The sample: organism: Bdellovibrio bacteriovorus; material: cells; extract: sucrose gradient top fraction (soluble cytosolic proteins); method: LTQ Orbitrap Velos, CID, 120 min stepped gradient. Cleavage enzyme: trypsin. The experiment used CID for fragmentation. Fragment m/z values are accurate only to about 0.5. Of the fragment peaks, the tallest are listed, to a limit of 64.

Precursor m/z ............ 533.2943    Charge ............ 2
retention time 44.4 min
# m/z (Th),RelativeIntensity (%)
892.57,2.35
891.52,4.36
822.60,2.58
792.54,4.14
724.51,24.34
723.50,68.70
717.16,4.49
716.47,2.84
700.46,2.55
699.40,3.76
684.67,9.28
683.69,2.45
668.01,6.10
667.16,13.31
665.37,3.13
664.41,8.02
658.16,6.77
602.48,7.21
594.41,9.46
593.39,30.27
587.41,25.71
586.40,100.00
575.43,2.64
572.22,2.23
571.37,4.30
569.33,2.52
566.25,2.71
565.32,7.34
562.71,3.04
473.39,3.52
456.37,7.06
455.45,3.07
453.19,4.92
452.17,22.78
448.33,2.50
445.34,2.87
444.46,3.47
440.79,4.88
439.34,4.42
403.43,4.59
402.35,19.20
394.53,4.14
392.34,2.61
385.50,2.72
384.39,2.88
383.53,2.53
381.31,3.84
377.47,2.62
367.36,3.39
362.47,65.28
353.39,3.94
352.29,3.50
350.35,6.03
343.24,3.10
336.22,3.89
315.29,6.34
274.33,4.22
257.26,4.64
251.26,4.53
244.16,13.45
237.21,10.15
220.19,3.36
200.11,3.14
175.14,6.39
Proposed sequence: GADVHLAQVR
Reliability: almost certain
Modifications: none; Chemical formula: C45H76N16O14; Precursor error: +1.3 ppm; Intensity explained: 69%; Bond coverage: 7 of 9; Protein match: Lipoprotein (Bd3118, Q6MIN5); Protein's organism: Bdellovibrio bacteriovorus; Residues the ladder does not order: G1-D3
Fragment ions: 175.14 [y1], 244.16 [b3], 257.26 [y2-NH3], 274.33 [y2], 315.29 [a4], 343.24 [b4], 362.47 [y6^2], 384.39 [y3-H2O], 402.35 [y3], 403.43 [y3 isotope], 456.37 [y4-NH3], 473.39 [y4], 575.43 [b6-H2O], 586.40 [y5], 587.41 [y5 isotope], 593.39 [b6], 594.41 [b6 isotope], 664.41 [b7], 665.37 [b7 isotope], 723.50 [y6], 724.51 [y6 isotope], 792.54 [b8], 822.60 [y7], 891.52 [b9], 892.57 [b9 isotope]